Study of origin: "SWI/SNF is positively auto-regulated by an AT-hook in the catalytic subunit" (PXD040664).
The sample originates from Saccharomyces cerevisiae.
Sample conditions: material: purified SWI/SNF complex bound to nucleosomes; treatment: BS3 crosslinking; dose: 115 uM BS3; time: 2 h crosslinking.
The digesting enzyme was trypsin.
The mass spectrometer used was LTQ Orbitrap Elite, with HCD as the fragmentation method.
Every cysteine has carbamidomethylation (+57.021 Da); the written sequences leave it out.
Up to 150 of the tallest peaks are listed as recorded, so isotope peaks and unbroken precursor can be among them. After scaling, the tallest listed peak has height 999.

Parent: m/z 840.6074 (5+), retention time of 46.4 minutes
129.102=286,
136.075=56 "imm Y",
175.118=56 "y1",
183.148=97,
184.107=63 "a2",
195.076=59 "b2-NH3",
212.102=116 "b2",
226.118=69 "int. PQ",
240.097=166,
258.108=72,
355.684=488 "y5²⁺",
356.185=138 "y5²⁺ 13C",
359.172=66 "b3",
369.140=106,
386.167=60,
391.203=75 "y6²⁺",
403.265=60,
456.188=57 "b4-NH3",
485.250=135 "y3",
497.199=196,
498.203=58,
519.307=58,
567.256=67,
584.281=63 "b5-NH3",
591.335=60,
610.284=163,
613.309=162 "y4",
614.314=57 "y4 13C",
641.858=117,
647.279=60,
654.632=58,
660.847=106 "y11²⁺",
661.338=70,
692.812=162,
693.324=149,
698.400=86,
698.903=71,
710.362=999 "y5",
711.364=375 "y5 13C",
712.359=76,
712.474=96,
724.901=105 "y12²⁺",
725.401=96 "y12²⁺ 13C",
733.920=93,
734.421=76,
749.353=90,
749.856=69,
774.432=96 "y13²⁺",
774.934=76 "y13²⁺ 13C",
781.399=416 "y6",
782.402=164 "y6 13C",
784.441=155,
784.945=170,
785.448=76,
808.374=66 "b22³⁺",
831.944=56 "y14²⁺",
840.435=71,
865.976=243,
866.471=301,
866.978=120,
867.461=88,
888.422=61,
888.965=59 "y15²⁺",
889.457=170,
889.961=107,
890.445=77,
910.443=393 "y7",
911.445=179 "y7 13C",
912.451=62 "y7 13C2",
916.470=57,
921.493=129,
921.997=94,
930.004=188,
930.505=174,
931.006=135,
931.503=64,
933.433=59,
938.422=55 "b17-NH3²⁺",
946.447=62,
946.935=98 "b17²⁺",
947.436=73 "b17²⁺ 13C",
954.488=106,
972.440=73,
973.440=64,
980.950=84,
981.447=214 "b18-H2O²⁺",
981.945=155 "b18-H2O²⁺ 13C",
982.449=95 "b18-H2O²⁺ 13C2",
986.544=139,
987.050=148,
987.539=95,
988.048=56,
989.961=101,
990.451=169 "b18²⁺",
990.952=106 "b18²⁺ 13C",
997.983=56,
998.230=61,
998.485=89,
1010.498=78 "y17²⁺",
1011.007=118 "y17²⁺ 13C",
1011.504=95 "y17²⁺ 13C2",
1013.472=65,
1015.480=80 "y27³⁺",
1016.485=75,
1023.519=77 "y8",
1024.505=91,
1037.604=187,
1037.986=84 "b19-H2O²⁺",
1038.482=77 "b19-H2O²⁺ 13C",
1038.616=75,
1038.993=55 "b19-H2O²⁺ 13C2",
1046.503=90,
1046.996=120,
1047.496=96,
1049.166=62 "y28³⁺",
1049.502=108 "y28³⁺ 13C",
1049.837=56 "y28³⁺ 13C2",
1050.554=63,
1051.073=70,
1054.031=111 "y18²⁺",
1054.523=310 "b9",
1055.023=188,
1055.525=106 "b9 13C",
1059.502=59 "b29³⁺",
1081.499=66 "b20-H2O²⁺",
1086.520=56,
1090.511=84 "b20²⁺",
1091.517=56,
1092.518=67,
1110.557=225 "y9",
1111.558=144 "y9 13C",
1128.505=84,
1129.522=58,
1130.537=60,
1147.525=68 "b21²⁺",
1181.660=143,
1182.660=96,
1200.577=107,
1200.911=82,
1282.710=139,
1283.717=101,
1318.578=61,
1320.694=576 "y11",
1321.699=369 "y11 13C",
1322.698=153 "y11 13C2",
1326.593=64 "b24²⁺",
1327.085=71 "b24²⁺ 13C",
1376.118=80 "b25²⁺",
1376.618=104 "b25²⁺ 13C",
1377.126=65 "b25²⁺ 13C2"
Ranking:
* NPFNKPNIETGENHN[Deamidated]GQSISNENDVKPISIEAPQFYR	0.75
* NPFNKPNIETGEN[Deamidated]HNGQSISNENDVKPISIEAPQFYR	0.10
The fragments leave the site open.
Protein: SWI/SNF complex subunit SWI3 (SWI3, P32591); Residues: 785-821; Taxon: Saccharomyces cerevisiae; Neutral mass: 4198.001 Da